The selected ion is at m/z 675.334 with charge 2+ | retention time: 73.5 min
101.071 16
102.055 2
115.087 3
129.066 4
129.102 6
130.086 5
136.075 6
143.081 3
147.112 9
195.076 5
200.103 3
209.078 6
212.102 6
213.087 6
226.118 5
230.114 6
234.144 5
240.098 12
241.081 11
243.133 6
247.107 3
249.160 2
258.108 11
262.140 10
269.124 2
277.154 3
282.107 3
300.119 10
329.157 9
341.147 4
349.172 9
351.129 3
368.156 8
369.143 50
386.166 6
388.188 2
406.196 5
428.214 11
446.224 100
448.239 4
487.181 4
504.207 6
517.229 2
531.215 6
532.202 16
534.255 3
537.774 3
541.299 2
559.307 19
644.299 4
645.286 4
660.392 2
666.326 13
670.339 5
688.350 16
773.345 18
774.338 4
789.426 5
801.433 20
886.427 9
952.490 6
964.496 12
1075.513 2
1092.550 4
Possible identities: {"QEQYLEIPSDK": "99%"}
Chemical formula: C59H92N14O22 | Calculated mass: 1348.6511 Da | Explained intensity: 82% | Bond coverage: 9 of 10 | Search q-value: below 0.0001 | Measured neutral mass: 1348.653 Da
Explained peaks:
101.071 16 a1
102.055 2 imm. E
115.087 3 unknown
129.066 4 unknown
129.102 6 y1-H2O
130.086 5 y1-NH3
136.075 6 imm. Y
143.081 3 unknown
147.112 9 y1
195.076 5 unknown
200.103 3 unknown
209.078 6 unknown
212.102 6 unknown
213.087 6 unknown
226.118 5 unknown
230.114 6 a2
234.144 5 unknown
240.098 12 b2-H2O
241.081 11 b2-NH3
243.133 6 int(LE)
247.107 3 unknown
249.160 2 int(YL-CO)
258.108 11 b2
262.140 10 y2
269.124 2 unknown
277.154 3 int(YL)
282.107 3 int(PSD-H2O)
300.119 10 int(PSD)
329.157 9 unknown
341.147 4 unknown
349.172 9 y3
351.129 3 unknown
368.156 8 b3-H2O
369.143 50 b3-NH3
386.166 6 b3
388.188 2 int(YLE-H2O)
406.196 5 int(YLE)
428.214 11 y4-H2O
446.224 100 y4
448.239 4 unknown
487.181 4 unknown
504.207 6 unknown
517.229 2 unknown
531.215 6 b4-H2O
532.202 16 b4-NH3
534.255 3 int(EQYL)
537.774 3 y9-H2O(2+)
541.299 2 y5-H2O
559.307 19 y5
644.299 4 b5-H2O
645.286 4 b5-NH3
660.392 2 unknown
666.326 13 parent-H2O(2+)
670.339 5 y6-H2O
688.350 16 y6
773.345 18 b6-H2O
774.338 4 unknown
789.426 5 unknown
801.433 20 y7
886.427 9 b7-H2O
952.490 6 unknown
964.496 12 y8
1075.513 2 unknown
1092.550 4 y9

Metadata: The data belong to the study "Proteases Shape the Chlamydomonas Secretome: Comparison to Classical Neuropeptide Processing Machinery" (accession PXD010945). The sample analysed here came from Chlamydomonas reinhardtii. Sample conditions: material: soluble secretome of mating gametes; extract: SDS-PAGE gel slice, tryptic digest. Protease used: trypsin. Acquisition instrument: Orbitrap Fusion.